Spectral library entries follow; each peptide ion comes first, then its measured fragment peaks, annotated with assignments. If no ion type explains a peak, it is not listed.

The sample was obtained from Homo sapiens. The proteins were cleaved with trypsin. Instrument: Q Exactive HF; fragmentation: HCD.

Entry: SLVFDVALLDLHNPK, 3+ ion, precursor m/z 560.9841
110.072 (13) <H immonium>
120.081 (48) <F immonium>
129.102 (15) <y1-H2O>
130.087 (9) <y1-NH3>
147.113 (14) <y1>
173.129 (100) <a2>
201.124 (51) <b2>
244.166 (7) <y2>
286.141 (9) <DVA internal>
358.211 (8) <y3>
362.172 (21) <VFD internal>
433.210 (7) <FDVA internal>
551.822 (9) <y10-NH3++>
608.354 (7) <y5>
723.384 (19) <y6>
836.471 (20) <y7>
949.540 (22) <y8>
1020.582 (16) <y9>
Reliability: 99%

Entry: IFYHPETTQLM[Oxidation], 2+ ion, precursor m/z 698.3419
101.072 (22) <Q immonium>
102.056 (14) <E immonium>
110.072 (57) <H immonium>
120.082 (28) <F immonium>
136.076 (27) <Y immonium>
166.054 (100) <y1>
215.140 (13) <y2-CH4SO>
233.166 (10) <a2>
261.160 (11) <b2>
279.138 (39) <y2>
533.290 (13) <a4>
557.258 (8) <PETTQ internal>
561.286 (23) <b4>
787.384 (7) <b6>
888.424 (6) <b7>
971.468 (9) <b8-H2O>
989.470 (8) <b8>
1099.530 (10) <b9-H2O>
1117.535 (19) <b9>
1230.607 (6) <b10>
Reliability: 99%

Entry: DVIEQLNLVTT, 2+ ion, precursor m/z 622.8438
101.072 (41) <Q immonium>
102.055 (57) <y1-H2O>
120.066 (47) <y1>
187.108 (100) <a2>
203.104 (71) <y2-H2O>
215.103 (73) <b2>
221.114 (90) <y2>
328.189 (26) <b3>
457.231 (29) <b4>
585.290 (26) <b5>
698.376 (22) <b6>
812.422 (25) <b7>
925.491 (30) <b8>
Reliability: 99%

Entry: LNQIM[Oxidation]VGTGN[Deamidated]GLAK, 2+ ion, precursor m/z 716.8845
101.072 (69) <Q immonium>
129.103 (53) <y1-H2O>
130.087 (25) <y1-NH3>
143.119 (15) <GL-CO internal>
147.113 (53) <y1>
171.113 (23) <GL internal>
185.130 (11) <LA internal>
200.140 (44) <a2>
201.124 (23) <y2-NH3>
211.109 (15) <b2-NH3>
214.157 (16) <QI-CO internal>
218.151 (27) <y2>
228.135 (57) <b2>
242.151 (23) <QI internal>
243.110 (28) <NQ internal>
261.129 (13) <IM[Oxidation] internal>
339.168 (21) <b3-NH3>
356.195 (100) <b3>
360.200 (11) <IM[Oxidation]V internal>
388.257 (58) <y4>
469.282 (12) <b4>
503.286 (20) <y5>
560.309 (28) <y6>
594.308 (26) <y12-H2O++>
661.360 (25) <y7>
700.362 (18) <y8-H2O>
817.447 (69) <y9>
900.484 (46) <y10-CH4SO>
964.484 (84) <y10>
1013.563 (24) <y11-CH4SO>
1077.571 (31) <y11>
Reliability: 99%